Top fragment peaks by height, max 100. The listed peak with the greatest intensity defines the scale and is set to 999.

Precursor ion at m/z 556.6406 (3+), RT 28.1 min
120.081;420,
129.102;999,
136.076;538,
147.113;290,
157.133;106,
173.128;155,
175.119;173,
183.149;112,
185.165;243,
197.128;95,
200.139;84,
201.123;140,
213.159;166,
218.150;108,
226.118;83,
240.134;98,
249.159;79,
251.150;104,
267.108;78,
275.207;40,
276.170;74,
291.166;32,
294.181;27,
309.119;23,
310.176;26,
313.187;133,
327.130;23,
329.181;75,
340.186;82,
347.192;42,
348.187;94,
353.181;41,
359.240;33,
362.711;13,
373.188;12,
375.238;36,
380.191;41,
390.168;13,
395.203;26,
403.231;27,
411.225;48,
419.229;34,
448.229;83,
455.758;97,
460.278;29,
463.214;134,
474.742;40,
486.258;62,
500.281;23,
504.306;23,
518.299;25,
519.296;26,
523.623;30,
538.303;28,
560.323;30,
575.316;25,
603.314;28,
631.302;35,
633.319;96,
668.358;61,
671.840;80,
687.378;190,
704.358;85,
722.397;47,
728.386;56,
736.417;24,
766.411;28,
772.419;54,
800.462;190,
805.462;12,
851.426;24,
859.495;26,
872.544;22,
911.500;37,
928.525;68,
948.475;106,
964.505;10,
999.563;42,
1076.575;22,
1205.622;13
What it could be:
1. VLLHEKPFAGIN(+0.98)GSGK [99%]
Modified residues: deamidation on N12
Calculated monoisotopic mass: 1666.9043 Da
Precursor error: -2.6 ppm
Bonds covered: 12 of 15
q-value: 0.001
Fragment annotation:
120.081: immonium F
129.102: y1-H2O
147.113: y1
185.165: a2
213.159: b2
291.166: y3
348.187: y4
373.188: internal PFAG
380.191: internal LHE
395.203: internal HEK
448.229: y13^3
463.214: y5
474.742: y10^2
518.299: b9^2
538.303: b10-NH3^2
603.314: y12^2
633.319: y7
671.840: y13^2
704.358: y8
728.386: y14^2
800.462: b7-NH3
851.426: y9
948.475: y10
1076.575: y11
1205.622: y12

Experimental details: Protease used: trypsin. Acquisition was done on Q Exactive HF.